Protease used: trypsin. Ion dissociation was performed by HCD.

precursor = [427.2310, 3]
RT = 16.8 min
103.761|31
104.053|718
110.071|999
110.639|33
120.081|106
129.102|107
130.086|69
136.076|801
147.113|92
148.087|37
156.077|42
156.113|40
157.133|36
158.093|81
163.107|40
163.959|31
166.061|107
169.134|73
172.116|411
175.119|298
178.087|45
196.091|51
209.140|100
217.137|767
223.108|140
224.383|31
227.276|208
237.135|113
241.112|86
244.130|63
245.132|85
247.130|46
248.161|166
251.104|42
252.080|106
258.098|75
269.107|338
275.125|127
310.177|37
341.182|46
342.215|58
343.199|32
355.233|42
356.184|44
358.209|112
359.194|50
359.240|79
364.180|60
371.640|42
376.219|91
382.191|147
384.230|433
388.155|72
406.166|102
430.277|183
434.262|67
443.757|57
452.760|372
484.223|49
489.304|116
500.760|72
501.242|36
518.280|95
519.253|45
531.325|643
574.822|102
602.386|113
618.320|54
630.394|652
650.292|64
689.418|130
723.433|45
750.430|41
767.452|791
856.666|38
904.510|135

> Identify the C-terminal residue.
R (arginine).

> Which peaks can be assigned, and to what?
175.119: y1; 359.240: y3; 430.277: y4; 531.325: y5; 630.394: y6; 767.452: y7; 384.230: y7++; 904.510: y8; 452.760: y8++; 518.280: y9++; 574.822: y10++; 245.132: b2; 650.292: b5; 158.093: y1-NH3; 342.215: y3-NH3; 750.430: y7-NH3; 443.757: y8-H2O++; 217.137: a2; 209.140: internal-HV-CO; 237.135: internal-HV; 241.112: internal-MH-CO; 244.130: internal-TAA; 247.130: internal-HH-CO; 269.107: internal-MH; 275.125: internal-HH; 343.199: internal-VTAA; 382.191: internal-LMH; 406.166: internal-MHH; 519.253: internal-LMHH; 104.053: imm. M; 110.071: imm. H

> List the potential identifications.
1. MLMHHVTAALR (confidence 0.99)

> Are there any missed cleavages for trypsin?
There are none.

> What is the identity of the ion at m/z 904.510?
Assignment for m/z 904.510: y8, i.e. the last 8 residues (HHVTAALR), charge 1+.